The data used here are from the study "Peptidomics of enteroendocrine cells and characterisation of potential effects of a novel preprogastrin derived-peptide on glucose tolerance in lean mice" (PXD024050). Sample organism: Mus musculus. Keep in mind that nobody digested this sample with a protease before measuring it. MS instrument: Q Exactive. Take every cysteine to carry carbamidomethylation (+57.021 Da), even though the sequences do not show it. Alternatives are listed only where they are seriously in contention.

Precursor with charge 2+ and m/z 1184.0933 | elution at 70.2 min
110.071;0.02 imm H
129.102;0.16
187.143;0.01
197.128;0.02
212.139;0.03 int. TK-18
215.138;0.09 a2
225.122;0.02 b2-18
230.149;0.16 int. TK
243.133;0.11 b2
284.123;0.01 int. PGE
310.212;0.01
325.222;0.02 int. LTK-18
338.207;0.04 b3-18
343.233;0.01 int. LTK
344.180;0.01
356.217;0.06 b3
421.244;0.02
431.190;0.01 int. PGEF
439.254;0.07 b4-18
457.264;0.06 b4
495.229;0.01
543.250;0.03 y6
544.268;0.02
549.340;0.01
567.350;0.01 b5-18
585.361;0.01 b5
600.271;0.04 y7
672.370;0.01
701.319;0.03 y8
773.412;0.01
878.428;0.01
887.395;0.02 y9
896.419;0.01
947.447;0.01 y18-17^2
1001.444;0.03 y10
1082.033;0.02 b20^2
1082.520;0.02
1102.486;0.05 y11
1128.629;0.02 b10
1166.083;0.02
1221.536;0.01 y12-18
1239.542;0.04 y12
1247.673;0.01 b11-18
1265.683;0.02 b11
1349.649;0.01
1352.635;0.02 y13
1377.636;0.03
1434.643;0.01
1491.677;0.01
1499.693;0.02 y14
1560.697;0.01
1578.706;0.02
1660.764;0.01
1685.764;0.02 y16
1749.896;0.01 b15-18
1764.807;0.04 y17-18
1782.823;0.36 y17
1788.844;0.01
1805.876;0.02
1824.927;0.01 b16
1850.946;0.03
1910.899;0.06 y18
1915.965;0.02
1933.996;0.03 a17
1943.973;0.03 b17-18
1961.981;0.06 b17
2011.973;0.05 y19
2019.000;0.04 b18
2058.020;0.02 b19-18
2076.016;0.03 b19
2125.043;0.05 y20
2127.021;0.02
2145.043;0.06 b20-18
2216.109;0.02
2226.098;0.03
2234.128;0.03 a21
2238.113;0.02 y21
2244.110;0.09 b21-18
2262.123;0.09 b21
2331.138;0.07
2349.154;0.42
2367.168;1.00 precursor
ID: ELLTKPGEFIHTNWTGHGGSVS
Match probability: 99%
Other possibilities: none close
Modifications: none
Precursor error: +2.8 ppm
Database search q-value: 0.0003
Source protein: 6-phosphogluconate dehydrogenase, decarboxylating (Pgd, Q9DCD0)
Species: Mus musculus
Residues the ladder does not order: G7-E8